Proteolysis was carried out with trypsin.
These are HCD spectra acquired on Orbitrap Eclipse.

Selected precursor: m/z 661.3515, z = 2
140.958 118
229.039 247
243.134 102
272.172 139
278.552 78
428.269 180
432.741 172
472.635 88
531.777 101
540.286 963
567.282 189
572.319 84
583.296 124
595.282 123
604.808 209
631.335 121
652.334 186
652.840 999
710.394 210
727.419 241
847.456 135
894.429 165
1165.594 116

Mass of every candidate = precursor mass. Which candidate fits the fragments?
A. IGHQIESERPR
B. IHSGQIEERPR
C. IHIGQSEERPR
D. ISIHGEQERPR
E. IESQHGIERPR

Choice E (IESQHGIERPR). Matched b and y ions by option: 4 for A, 4 for B, 4 for C, 4 for D and 9 for E.

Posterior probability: 99%
Ion assignments: 243.134 = b2, 272.172 = y2, 428.269 = y3, 432.741 = y7 2+, 531.777 = y9-NH3 2+, 540.286 = y9 2+, 595.282 = b5, 604.808 = y10 2+, 652.840 = parent-NH3 2+, 710.394 = y6-NH3, 727.419 = y6, 847.456 = y7-NH3, 894.429 = b8